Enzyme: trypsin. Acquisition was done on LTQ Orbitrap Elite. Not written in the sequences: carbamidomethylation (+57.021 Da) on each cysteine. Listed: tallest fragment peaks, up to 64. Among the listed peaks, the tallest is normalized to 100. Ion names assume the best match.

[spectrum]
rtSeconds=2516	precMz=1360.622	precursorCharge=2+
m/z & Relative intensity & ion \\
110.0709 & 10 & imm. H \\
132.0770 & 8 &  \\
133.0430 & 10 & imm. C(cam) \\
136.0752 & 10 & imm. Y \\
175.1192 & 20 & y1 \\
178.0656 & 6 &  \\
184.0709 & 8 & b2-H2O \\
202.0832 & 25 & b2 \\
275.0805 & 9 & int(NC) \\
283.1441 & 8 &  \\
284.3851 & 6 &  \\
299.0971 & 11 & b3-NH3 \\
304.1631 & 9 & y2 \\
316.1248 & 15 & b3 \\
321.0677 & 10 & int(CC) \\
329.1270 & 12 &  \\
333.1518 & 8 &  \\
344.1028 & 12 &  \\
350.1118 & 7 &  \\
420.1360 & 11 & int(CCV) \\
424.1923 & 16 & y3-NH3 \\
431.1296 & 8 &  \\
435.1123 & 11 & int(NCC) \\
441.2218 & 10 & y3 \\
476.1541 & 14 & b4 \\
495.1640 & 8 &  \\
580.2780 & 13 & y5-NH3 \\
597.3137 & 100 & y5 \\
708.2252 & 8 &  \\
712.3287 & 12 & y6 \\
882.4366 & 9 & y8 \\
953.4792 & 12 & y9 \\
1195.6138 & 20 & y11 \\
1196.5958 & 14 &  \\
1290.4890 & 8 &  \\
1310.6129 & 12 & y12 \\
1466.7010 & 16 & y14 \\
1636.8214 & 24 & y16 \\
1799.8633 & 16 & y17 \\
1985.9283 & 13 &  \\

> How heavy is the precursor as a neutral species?
Multiplying (m/z − 1.00728) by 2 gives a neutral mass of 2719.229 Da.

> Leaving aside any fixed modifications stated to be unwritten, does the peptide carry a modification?
No.

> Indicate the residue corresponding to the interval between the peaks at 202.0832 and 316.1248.
It works out to 114.0416, which fits asparagine (N) (residue mass 114.0429).

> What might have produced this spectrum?
NSNCCVWYGIGVDELAGLDGVHER, 99%